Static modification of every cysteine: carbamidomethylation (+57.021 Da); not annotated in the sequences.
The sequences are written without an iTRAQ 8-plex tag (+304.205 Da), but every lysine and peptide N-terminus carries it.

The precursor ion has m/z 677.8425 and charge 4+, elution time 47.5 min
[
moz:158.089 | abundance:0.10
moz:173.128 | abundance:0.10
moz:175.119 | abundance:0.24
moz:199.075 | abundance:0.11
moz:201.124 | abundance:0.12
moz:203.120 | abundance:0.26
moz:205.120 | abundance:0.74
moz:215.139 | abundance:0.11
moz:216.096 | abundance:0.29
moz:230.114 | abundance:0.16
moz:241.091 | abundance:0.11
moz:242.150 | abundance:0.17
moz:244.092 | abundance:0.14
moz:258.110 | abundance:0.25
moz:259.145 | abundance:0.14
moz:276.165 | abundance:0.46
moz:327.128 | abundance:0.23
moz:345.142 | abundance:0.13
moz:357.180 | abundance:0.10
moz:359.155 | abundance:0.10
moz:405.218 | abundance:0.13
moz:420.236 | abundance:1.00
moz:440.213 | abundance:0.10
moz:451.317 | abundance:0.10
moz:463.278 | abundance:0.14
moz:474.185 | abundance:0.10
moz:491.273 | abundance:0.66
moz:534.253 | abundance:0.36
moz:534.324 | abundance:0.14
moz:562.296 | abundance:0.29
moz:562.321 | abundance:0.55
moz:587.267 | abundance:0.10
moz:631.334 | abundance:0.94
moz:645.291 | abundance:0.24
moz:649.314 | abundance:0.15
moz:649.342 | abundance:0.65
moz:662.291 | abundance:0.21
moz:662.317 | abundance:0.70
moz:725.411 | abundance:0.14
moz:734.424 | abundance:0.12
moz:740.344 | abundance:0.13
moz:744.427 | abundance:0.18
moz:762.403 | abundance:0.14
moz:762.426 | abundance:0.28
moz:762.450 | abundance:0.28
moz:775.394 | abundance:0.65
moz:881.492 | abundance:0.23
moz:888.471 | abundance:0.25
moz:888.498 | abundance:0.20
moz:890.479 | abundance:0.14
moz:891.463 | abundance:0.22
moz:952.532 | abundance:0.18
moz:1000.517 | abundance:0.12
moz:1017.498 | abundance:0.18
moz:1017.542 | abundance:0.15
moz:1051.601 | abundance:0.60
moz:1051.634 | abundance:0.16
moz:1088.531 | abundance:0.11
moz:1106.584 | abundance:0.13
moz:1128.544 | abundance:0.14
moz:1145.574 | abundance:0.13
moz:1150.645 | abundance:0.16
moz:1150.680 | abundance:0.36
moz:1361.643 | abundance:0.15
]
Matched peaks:
- 175.119: y1
- 276.165: y2
- 534.253: y4
- 662.317: y5
- 775.394: y6
- 888.471: y7
- 1145.574: y9
- 1361.643: y11
- 420.236: b1
- 491.273: b2
- 562.321: b3
- 649.342: b4
- 762.426: b5
- 891.463: b6
- 158.089: y1-NH3
- 259.145: y2-NH3
- 645.291: y5-NH3
- 1128.544: y9-NH3
- 631.334: b4-H2O
- 744.427: b5-H2O
- 463.278: a2
- 534.324: a3
- 173.128: int(SL-CO)
- 201.124: int(SL)
- 216.096: int(SQ)
- 230.114: int(TQ)
- 242.150: int(QL)
- 244.092: int(QD)
- 258.110: int(QE)
- 327.128: int(ESQ-H2O)
- 345.142: int(ESQ)
- 359.155: int(TQE)
Candidates:
1. DAASLESQLQDTQELLQEETR | secure, 99%
PTMs: only the fixed ones | Elemental formula: C105[13C]7H186N31[15N]O45 | Calculated mass: 2707.3455 Da | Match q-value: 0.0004 | Source protein: Myosin heavy chain 10 (MYH10, A0ABI7Z1Y0) | Taxon: Felis catus | Precursor neutral mass: 2707.341 Da | Residues the ladder does not order: S7-Q10, D11-T12, Q13-E14

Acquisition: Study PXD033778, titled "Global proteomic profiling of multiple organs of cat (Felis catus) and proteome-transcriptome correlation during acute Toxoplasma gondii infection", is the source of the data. The sample was taken from Felis catus. Experimental condition: time: 7 days post-infection. The proteins underwent trypsin digestion. Measured on TripleTOF 5600.